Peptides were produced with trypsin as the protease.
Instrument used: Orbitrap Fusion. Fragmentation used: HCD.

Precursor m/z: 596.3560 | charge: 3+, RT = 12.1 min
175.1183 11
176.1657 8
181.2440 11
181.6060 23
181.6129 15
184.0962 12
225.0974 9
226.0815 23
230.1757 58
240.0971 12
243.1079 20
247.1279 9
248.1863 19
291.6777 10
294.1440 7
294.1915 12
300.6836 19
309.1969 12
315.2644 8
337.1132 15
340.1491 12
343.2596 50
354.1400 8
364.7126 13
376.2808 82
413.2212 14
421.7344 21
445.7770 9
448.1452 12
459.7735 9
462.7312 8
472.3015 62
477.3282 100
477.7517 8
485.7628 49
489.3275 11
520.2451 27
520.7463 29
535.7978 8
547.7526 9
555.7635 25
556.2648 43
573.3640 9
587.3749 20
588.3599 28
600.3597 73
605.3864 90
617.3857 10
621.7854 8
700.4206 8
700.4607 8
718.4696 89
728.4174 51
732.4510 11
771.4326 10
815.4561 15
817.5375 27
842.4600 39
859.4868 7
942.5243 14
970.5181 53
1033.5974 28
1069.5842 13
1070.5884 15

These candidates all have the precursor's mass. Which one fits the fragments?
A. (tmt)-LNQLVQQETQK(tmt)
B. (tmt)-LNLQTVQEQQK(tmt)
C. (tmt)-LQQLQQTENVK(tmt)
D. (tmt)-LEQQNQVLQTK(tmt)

Candidate D, (tmt)-LEQQNQVLQTK(tmt).

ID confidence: 0.99
Matched peaks: int QN = 243.11; y3-H2O++ = 294.19; a1 = 315.26; b1 = 343.26; y1 = 376.28; b2 = 472.30; y2 = 477.33; y3-H2O = 587.37; y3-NH3 = 588.36; b3 = 600.36; y3 = 605.39; a4 = 700.42; y4-H2O = 700.46; y4 = 718.47; b4 = 728.42; y5 = 817.54; b5 = 842.46; a6 = 942.52; b6 = 970.52; b7 = 1069.58; b7 13C = 1070.59